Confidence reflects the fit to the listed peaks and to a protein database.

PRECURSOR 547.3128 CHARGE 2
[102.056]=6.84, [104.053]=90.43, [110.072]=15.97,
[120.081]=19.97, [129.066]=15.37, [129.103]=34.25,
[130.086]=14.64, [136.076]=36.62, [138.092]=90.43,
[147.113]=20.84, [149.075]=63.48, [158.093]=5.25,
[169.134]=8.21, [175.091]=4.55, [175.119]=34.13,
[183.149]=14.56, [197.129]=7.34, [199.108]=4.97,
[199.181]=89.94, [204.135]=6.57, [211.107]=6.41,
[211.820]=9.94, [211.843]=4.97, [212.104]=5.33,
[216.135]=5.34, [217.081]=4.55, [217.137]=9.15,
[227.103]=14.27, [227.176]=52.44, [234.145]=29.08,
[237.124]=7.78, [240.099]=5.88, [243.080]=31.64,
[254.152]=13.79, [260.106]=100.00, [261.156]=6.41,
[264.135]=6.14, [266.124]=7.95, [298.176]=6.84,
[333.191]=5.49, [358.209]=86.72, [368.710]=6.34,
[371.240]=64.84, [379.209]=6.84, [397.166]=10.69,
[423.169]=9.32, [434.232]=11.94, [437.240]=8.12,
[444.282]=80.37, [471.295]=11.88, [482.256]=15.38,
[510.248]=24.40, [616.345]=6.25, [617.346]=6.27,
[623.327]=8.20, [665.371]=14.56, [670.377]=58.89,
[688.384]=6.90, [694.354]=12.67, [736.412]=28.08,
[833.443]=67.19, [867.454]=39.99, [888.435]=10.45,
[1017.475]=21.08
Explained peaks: y1 +K at 147.11, y2 +G at 204.14, y3 +G at 261.16, y5 +LP at 471.30, y7 +GH at 665.37, y7++ at 333.19, y9 +MA at 867.45, y9++ at 434.23, b2 +LL at 227.18, b3 +M at 358.21, b6 +AGH at 623.33, b7 +L at 736.41, b7++ at 368.71, y1-H2O at 129.10, y1-NH3 at 130.09, y10-NH3++ at 482.26, a2 at 199.18, PGG internal at 212.10, MAG internal at 260.11, AGH internal at 266.12, AGHL internal at 379.21, MAGH internal at 397.17, immonium M at 104.05, immonium H at 110.07
Call: LLMAGHLPGGK (99%)
Modifications: none | Chemical formula: C49H84N14O12S | Intensity explained: 45% | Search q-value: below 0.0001 | Taxon: Bacillus subtilis | Neutral mass: 1092.611 Da | Residues the ladder does not order: G5-H6

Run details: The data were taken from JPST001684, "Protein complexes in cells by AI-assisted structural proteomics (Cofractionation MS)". The analysed material came from Bacillus subtilis subsp. subtilis str. 168. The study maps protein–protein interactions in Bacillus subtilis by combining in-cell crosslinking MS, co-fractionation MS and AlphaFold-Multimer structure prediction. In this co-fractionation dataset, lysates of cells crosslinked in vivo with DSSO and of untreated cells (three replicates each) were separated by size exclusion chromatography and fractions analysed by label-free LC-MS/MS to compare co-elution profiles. Experimental condition: strain: 168. The enzyme used for digestion was trypsin. Analysis was carried out on Q Exactive.